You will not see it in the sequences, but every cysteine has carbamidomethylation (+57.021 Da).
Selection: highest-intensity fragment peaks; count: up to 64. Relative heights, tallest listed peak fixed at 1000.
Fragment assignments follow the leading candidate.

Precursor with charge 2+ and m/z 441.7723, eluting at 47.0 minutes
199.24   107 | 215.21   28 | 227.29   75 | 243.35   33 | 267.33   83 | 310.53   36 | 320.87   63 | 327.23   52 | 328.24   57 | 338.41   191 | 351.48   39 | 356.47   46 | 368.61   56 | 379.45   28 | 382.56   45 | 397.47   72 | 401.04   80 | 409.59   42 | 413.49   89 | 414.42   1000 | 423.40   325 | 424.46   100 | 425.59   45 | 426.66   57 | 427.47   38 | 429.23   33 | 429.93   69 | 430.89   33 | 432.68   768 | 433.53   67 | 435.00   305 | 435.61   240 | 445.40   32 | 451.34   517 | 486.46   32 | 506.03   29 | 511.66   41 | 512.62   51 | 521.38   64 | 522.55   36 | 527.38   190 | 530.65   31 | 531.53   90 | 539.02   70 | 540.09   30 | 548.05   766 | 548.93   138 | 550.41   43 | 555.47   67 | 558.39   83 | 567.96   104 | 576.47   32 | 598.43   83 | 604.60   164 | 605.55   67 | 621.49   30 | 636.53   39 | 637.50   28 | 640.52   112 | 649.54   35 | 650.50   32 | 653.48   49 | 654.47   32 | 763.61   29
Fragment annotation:
414.42  y3
432.68  prec-18^2
451.34  b4-18
338.41  b3-18
527.38  y4
640.52  y5
267.33  y2
598.43  b5-18
328.24  a3
356.47  b3
243.35  b2
215.21  a2
Match: ELLIFNK(+6) [strong]
Modified residues: a heavy SILAC label on K7
Chemical formula: C36[13C]6H69N9O11
Theoretical neutral mass: 881.5318 Da
Mass error: -2.0 ppm
Intensity explained: 42%
Backbone bonds with an ion: 4 of 6
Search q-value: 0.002
Protein: Poly [ADP-ribose] polymerase 1 (PARP1, P09874)
Measured neutral mass: 881.530 Da
Residues the ladder does not order: E1-L2, N6-K7

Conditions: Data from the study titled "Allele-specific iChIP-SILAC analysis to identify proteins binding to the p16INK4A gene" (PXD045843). Sample: Homo sapiens. The sample: strain: HCT116; material: cells; treatment: anti-FLAG immunoprecipitation (iChIP of p16INK4A locus). Enzyme used for proteolysis: trypsin. Acquisition: CID on LTQ Orbitrap Velos. MS2 resolution: low (0.5 m/z tolerance).